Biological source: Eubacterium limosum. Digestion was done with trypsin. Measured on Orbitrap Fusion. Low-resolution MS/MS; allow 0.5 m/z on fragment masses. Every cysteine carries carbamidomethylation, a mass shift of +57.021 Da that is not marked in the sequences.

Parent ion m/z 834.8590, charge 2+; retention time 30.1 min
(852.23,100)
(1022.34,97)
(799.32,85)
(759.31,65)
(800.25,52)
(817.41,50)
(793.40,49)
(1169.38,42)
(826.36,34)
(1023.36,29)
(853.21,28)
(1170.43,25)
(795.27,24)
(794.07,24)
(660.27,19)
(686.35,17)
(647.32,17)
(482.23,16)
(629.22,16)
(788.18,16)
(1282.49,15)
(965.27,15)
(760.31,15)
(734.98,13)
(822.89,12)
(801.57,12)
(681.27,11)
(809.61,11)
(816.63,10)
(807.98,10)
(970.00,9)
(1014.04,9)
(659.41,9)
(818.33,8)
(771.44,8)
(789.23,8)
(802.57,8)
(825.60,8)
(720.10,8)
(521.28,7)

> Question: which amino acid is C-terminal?
It is arginine (R).

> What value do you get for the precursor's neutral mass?
The m/z less the proton mass (1.00728), all multiplied by 2, is 1667.703 Da.

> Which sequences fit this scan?
EAGELFGLGNCCEGR
P(correct): 99%

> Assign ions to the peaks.
482.23 b5-H2O | 521.28 y4 | 629.22 b6-H2O | 647.32 b6 | 681.27 y5 | 686.35 b7-H2O | 734.98 y13++ | 795.27 y6 | 799.32 b8-H2O | 800.25 b8-H2O M+1 | 817.41 b8 | 818.33 b8 M+1 | 825.60 p-H2O++ | 852.23 y7 | 853.21 y7 M+1 | 965.27 y8 | 1022.34 y9 | 1023.36 y9 M+1 | 1169.38 y10 | 1170.43 y10 M+1 | 1282.49 y11

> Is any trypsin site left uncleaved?
Zero.

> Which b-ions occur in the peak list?
b6 and b8.

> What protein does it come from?
DNA polymerase III subunit delta (B2M23_15980, A0AAC9QWA2), residues 80 to 94.

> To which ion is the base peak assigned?
The ion y7 accounts for m/z 852.23: the last 7 residues (GNCCEGR), charge 1+.